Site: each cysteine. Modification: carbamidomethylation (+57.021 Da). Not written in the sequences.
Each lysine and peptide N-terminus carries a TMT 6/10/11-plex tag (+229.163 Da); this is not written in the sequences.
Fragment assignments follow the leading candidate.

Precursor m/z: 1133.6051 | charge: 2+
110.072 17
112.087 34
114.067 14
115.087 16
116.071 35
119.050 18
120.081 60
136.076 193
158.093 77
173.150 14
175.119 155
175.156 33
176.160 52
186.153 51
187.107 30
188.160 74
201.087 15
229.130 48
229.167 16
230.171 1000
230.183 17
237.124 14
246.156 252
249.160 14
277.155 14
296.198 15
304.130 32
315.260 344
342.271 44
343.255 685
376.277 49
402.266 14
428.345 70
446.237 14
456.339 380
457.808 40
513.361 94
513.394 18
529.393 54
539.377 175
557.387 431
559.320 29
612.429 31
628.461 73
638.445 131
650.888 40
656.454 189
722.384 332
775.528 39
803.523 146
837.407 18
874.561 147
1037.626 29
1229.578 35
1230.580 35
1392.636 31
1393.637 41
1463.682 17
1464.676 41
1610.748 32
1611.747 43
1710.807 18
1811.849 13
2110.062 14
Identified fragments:
cleaved tag	230.17
b1	343.26
b3	557.39
b2	456.34
a1	315.26
y6	722.38
y2	246.16
immonium Y	136.08
b4	656.45
b3-H2O	539.38
y1	175.12
b6	874.56
b5	803.52
b4-H2O	638.45
y1-NH3	158.09
a4	628.46
a2	428.35
immonium F	120.08
a3	529.39
y2-NH3	229.13
y14+i	1611.75
y12+i	1393.64
a5	775.53
y11+i	1230.58
y11	1229.58
immonium R-NH3	112.09
y14	1610.75
y12	1392.64
b7	1037.63
y5	559.32
y7	837.41
y13	1463.68
internal AE	201.09
internal YL	277.16
internal YL-CO	249.16
y4	446.24
Peptide: LLTVFAYGTYADYLAEAR (confidence 99%)
Molecular formula: C104[13C]4H161N22[15N]O30
Theoretical neutral mass: 2265.1884 Da
Precursor mass error: +3.2 ppm
Share of listed intensity explained: 86%
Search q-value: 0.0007
Source protein: COP9 signalosome complex subunit 7a (Cops7a, Q9CZ04)
Species: Mus musculus
Observed mass: 2265.196 Da

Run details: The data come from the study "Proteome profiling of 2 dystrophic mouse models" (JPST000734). organism=Mus musculus. Recorded for this sample: strain: C57BL/6 background; material: tibialis anterior muscle; health: mixed: healthy and Duchenne muscular dystrophy models; multiplexed genotypes: wild type, mdx, mdx52 (3 mice each); fraction: IEF fraction 39. Digestion: trypsin. How were the spectra acquired? On Q Exactive, using HCD.